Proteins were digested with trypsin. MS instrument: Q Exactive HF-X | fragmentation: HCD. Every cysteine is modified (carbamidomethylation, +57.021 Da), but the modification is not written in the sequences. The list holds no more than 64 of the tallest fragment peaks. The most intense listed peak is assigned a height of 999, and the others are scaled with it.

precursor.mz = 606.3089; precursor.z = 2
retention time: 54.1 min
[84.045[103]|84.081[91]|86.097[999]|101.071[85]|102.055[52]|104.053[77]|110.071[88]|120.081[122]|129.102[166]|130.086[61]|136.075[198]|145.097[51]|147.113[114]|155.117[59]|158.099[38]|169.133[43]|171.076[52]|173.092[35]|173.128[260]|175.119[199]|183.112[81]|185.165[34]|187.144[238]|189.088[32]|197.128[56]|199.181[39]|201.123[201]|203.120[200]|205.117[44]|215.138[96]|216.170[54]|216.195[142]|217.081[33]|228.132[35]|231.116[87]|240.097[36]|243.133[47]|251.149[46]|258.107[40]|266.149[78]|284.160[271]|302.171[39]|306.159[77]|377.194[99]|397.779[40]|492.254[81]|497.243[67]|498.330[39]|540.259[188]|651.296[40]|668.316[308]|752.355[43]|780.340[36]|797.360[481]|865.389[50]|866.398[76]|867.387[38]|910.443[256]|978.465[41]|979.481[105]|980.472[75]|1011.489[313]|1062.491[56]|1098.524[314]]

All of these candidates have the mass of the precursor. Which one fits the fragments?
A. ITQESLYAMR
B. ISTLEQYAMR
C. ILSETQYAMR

Candidate B, ISTLEQYAMR.

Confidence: 99%
Peak identities: imm. L/I = 86.097 | y6 = 797.360 | y9 = 1098.524 | y8 = 1011.489 | y5 = 668.316 | b3-18 = 284.160 | a2 = 173.128 | y7 = 910.443 | TL-28 internal = 187.144 | b2 = 201.123 | y1 = 175.119 | imm. Y = 136.075 | y4 = 540.259 | imm. E-18 = 84.045 | y3 = 377.194 | TL internal = 215.138 | imm. Q = 101.071 | b2-18 = 183.112 | imm. M = 104.053 | y2 = 306.159 | y8-18(2+) = 497.243 | TL-18 internal = 197.128 | ST-18 internal = 171.076 | imm. E = 102.055 | LE internal = 243.133 | y5-17 = 651.296 | EQ internal = 258.107 | b3 = 302.171 | y6-17 = 780.340 | EQ-18 internal = 240.097 | ST internal = 189.088